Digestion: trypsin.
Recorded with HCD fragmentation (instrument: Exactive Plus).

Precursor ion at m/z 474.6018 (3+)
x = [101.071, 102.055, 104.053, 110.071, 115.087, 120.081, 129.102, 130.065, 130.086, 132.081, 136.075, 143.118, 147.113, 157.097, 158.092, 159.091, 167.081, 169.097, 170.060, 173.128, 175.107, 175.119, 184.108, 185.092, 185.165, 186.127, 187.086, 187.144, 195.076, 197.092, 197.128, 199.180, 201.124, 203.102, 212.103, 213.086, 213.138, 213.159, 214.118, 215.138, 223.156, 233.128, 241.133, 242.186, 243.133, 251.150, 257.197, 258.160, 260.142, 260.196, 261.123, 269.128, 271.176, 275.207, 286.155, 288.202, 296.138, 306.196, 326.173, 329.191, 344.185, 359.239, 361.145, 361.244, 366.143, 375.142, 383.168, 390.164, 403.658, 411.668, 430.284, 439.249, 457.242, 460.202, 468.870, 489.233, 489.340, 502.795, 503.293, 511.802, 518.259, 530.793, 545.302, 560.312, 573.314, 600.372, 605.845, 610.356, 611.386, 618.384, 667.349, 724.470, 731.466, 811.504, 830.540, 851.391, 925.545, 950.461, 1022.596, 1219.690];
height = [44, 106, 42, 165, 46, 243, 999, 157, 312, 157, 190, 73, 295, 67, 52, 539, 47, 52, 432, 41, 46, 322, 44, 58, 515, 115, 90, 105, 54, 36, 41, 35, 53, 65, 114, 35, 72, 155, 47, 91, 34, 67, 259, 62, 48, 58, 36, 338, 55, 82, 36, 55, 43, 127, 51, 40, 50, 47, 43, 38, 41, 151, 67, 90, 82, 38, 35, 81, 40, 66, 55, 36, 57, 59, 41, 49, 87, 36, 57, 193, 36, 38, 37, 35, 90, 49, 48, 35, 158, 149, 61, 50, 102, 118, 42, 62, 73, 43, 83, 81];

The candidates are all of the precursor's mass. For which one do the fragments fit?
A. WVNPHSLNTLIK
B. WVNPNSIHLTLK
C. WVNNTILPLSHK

The answer is WVNPNSIHLTLK, option B. b and y ions matched: 7 for A, 11 for B and 4 for C.

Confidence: high
Matched peaks:
m/z 147.11: y_1
m/z 260.20: y_2
m/z 361.24: y_3
m/z 611.39: y_5
m/z 306.20: y_5++
m/z 724.47: y_6
m/z 811.50: y_7
m/z 925.55: y_8
m/z 1022.60: y_9
m/z 511.80: y_9++
m/z 286.16: b_2
m/z 129.10: y_1-H2O
m/z 130.09: y_1-NH3
m/z 242.19: y_2-H2O
m/z 502.80: y_9-H2O++
m/z 503.29: y_9-NH3++
m/z 560.31: y_10-NH3++
m/z 383.17: b_3-NH3
m/z 258.16: a_2
m/z 110.07: imm H
m/z 159.09: imm W